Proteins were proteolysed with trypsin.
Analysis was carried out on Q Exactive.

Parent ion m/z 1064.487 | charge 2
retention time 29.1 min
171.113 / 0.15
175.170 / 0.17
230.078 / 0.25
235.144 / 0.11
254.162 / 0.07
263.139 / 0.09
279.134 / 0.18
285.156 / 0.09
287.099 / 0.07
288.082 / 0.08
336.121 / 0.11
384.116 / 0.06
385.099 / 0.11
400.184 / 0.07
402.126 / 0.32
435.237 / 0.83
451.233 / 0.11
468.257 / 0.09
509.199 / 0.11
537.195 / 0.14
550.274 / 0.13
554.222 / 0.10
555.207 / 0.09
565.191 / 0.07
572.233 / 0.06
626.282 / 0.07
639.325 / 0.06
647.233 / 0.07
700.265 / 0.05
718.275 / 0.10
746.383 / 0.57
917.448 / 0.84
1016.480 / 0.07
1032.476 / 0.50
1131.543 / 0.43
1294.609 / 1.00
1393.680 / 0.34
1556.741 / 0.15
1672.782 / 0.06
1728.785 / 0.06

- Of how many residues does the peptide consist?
  Number of residues: 19.

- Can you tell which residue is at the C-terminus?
  Residue: tyrosine (Y).

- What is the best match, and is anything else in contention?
    GINDGDYVYVDGNPVDRPY - high

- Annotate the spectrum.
  y11 at 1294.609, y8 at 917.448, y3 at 435.237, y6 at 746.383, y9 at 1032.476, y10 at 1131.543, y12 at 1393.680, int NDGD at 402.126, int ND at 230.078, y2 at 279.134, b2 at 171.113, y13 at 1556.741, int GDY at 336.121, int YV-CO at 235.144, b7-NH3 at 718.275, b6-H2O at 554.222, int PVDR at 468.257, b3 at 285.156, b6-NH3 at 555.207, int YV at 263.139, int DGD at 288.082, b4 at 400.184, int RP at 254.162, int NDG at 287.099, b6 at 572.233, y15 at 1728.785

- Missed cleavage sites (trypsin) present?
  None were missed.

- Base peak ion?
  You are looking at y11 at m/z 1294.609, which corresponds to the last 11 residues (YVDGNPVDRPY), charge 1+.

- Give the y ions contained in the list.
  y2, y3, y6, y8, y9, y10, y11, y12, y13 and y15.